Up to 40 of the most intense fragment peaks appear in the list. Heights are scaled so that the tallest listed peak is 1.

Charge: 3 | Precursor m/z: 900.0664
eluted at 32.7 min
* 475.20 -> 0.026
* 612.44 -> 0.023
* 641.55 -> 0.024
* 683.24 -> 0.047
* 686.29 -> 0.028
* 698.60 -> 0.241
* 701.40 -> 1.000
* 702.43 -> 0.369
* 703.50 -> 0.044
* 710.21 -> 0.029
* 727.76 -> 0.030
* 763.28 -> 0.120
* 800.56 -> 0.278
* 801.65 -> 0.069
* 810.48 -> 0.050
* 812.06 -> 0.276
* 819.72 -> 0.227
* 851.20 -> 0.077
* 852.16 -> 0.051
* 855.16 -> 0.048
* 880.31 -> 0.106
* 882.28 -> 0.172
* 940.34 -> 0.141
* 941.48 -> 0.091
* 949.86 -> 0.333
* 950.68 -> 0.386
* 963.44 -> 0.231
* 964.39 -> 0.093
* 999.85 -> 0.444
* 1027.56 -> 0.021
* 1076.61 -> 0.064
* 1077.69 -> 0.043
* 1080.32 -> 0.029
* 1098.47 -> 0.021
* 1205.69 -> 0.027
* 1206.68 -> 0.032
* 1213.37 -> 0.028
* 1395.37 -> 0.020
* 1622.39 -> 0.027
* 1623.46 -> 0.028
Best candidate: [TMT6plex]-QNS[Phospho]ATESADS[Phospho]IEIYVPEAQTR (confidence 70%); or [TMT6plex]-QNS[Phospho]ATES[Phospho]ADSIEIYVPEAQTR (confidence 15%); or [TMT6plex]-QNSAT[Phospho]ESADS[Phospho]IEIYVPEAQTR (confidence 5%)
The doubt is over which residue is modified.
Peak assignments (first sequence): y6+ 701.40; b15++ 999.85; y6+ M+1 702.43; b14++ 949.86; y7+ 800.56; b12++ 812.06; b11-H3PO4++ 698.60; y8+ 963.44; b13-H3PO4++ 819.72; b6+ 940.34; b12-H3PO4++ 763.28; y15++ 880.31; y8+ M+1 964.39; b6+ M+1 941.48; y7+ M+1 801.65; y9+ 1076.61; y6-H2O+ 683.24; y9+ M+1 1077.69; b4+ 710.21; y10+ 1205.69; y4+ 475.20; b4-H3PO4+ 612.44; b7+ 1027.56; b8+ 1098.47

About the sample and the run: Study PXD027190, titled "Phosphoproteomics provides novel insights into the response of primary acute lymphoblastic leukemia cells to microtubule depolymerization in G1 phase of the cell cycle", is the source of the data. The sample material stems from Homo sapiens. Sample details: strain: ALL-5 primary acute lymphoblastic leukemia cells; material: cells (G1 phase, elutriated); health: acute lymphoblastic leukemia; medium: Iscove's Modified Dulbecco's Medium with supplements; extract: phosphopeptide enriched (TiO2 and Fe-NTA). Enzymatic digestion was performed using trypsin. The spectra were recorded on Orbitrap Fusion Lumos. The fragment scans are low resolution (about ±0.5 m/z).